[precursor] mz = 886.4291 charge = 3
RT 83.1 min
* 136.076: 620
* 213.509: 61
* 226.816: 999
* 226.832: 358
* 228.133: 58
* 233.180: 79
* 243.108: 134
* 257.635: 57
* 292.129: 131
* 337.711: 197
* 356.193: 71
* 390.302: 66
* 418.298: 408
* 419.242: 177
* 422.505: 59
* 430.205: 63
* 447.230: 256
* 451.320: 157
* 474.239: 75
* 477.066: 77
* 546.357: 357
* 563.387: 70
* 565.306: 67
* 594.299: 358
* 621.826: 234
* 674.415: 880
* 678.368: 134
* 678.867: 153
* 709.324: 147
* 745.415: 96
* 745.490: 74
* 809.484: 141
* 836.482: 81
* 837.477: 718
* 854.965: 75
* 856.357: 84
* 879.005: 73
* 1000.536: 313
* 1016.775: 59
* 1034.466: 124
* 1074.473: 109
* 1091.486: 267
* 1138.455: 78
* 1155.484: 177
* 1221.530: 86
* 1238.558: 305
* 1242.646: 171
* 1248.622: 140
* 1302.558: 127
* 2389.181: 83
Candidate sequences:
#1 [+304.2071]-IQQYYQNLFGNQM[+15.9949]DFGSQR (very high, 99%)
Elemental formula: C111[13C]7H174N30[15N]2O36S | Calculated mass: 2656.2665 Da | Precursor error: -0.4 ppm | Backbone bonds with an ion: 12 of 18 | Source protein: Uncharacterized protein (Bd2456, Q6MKE2) | Protein positions: 67-85 | Organism: Bdellovibrio bacteriovorus | Precursor neutral mass: 2656.265 Da | Residues the ladder does not order: Q6-N7, G10-Q12, G16-R19
Peak assignments:
* 136.076: 620 "immonium Y"
* 213.509: 61 "?"
* 226.816: 999 "?"
* 226.832: 358 "?"
* 228.133: 58 "int(NL)"
* 233.180: 79 "?"
* 243.108: 134 "int(QN)"
* 257.635: 57 "?"
* 292.129: 131 "int(QY)"
* 337.711: 197 "?"
* 356.193: 71 "int(QNL)"
* 390.302: 66 "a1"
* 418.298: 408 "b1"
* 419.242: 177 "?"
* 422.505: 59 "?"
* 430.205: 63 "y4-NH3"
* 447.230: 256 "y4"
* 451.320: 157 "?"
* 474.239: 75 "?"
* 477.066: 77 "?"
* 546.357: 357 "b2"
* 563.387: 70 "?"
* 565.306: 67 "?"
* 594.299: 358 "y5"
* 621.826: 234 "?"
* 674.415: 880 "b3"
* 678.368: 134 "?"
* 678.867: 153 "?"
* 709.324: 147 "y6"
* 745.415: 96 "?"
* 745.490: 74 "?"
* 809.484: 141 "a4"
* 836.482: 81 "?"
* 837.477: 718 "b4"
* 854.965: 75 "?"
* 856.357: 84 "y7"
* 879.005: 73 "?"
* 1000.536: 313 "b5"
* 1016.775: 59 "?"
* 1034.466: 124 "y9-CH4SO"
* 1074.473: 109 "?"
* 1091.486: 267 "y10-CH4SO"
* 1138.455: 78 "y10-NH3"
* 1155.484: 177 "y10"
* 1221.530: 86 "?"
* 1238.558: 305 "y11-CH4SO"
* 1242.646: 171 "b7"
* 1248.622: 140 "?"
* 1302.558: 127 "y11"
* 2389.181: 83 "?"

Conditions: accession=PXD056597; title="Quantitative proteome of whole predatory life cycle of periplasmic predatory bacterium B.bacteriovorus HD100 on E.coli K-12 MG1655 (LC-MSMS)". The sample was taken from Bdellovibrio bacteriovorus HD100. The sample: strain: HD100 and K-12 MG1655; material: cell pellet; genotype: wild type; medium: Ca/HEPES buffer. enzyme=trypsin. Source instrument: Orbitrap Fusion Lumos.